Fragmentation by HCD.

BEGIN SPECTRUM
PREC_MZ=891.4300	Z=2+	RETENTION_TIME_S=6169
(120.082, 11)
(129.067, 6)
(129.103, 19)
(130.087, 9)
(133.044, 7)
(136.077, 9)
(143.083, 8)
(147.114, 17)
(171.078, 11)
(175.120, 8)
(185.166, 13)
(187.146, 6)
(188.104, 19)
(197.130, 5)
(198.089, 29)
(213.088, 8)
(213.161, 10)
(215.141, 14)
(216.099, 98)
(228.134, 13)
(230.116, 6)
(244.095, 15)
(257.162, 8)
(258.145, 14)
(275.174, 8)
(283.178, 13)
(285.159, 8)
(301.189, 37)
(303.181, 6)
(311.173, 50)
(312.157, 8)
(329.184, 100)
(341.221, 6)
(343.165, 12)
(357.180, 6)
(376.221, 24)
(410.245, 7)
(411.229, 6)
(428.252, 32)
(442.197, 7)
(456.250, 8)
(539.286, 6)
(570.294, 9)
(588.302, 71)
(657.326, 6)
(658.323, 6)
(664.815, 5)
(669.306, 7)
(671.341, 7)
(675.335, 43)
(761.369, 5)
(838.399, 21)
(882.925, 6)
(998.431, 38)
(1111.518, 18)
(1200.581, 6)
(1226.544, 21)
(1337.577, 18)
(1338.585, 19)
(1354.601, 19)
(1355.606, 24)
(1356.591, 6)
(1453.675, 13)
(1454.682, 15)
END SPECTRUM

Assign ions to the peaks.
129.103 y1-H2O | 130.087 y1-NH3 | 133.044 C(cam) immonium | 136.077 Y immonium | 147.114 y1 | 185.166 internal LV-CO | 187.146 internal TL-CO | 188.104 a2 | 197.130 internal TL-H2O | 198.089 b2-H2O | 213.088 internal PD | 213.161 internal LV | 215.141 internal TL | 216.099 b2 | 228.134 internal VQ | 230.116 internal TQ | 244.095 internal QD | 257.162 y2-H2O | 258.145 y2-NH3 | 275.174 y2 | 301.189 a3 | 311.173 b3-H2O | 312.157 b3-NH3 | 329.184 b3 | 341.221 internal LVQ | 343.165 internal VQD | 357.180 internal QDI | 376.221 y3 | 410.245 b4-H2O | 411.229 b4-NH3 | 428.252 b4 | 442.197 internal PDTQ | 456.250 internal LVQD | 539.286 b5-NH3 | 570.294 y5-H2O | 588.302 y5 | 657.326 y6-H2O | 671.341 b6 | 675.335 y6 | 838.399 y7 | 998.431 y8 | 1111.518 y9 | 1226.544 y10 | 1337.577 y11-NH3 | 1338.585 y11-NH3 13C | 1354.601 y11 | 1355.606 y11 13C | 1453.675 y12 | 1454.682 y12 13C

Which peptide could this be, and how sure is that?
NTLVQDIC(cam)YSPDTQK
Probability: 99%
Competing matches: none

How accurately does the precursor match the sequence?
m/z (calc) = 891.4224; error = +8.6 ppm.